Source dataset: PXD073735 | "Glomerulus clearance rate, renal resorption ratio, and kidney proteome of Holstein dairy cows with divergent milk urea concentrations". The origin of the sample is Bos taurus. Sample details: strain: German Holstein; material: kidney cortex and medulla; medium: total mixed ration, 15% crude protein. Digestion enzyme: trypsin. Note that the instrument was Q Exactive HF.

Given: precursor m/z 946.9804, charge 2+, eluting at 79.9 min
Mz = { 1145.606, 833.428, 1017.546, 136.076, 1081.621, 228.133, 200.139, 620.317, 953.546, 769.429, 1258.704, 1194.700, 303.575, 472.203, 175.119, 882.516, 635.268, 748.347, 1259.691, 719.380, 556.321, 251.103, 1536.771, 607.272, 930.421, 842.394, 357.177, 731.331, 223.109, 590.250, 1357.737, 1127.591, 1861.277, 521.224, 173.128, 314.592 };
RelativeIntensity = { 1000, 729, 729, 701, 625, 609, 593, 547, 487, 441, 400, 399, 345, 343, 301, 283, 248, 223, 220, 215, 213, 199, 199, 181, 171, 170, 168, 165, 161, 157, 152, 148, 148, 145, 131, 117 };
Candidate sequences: {"NLEDYLQALNVNM[+15.9949]ALR": "confident"}
Formula: C81H133N23O27S | Theoretical neutral mass: 1891.9462 Da | Mass error: +0.0 ppm | Intensity explained: 79% | Bond coverage: 10 of 15 | From protein: Retinol-binding protein 5 (RBP5, P82708) | Position in protein: 16-31 | Residues the ladder does not order: N1-L2, A8-L9, N12-L15
Fragment ions: y1 175.119, y5 620.317, y6 719.380, y7 833.428, y9 1017.546, y10 1145.606, y11 1258.704, y13 1536.771, b2 228.133, b3 357.177, b4 472.203, b5 635.268, b6 748.347, y5-CH4SO 556.321, y7-CH4SO 769.429, y8-CH4SO 882.516, y9-CH4SO 953.546, y11-CH4SO 1194.700, b6-NH3 731.331, b8-NH3 930.421, a2 200.139, a5 607.272, int(LEDY) 521.224, imm(Y) 136.076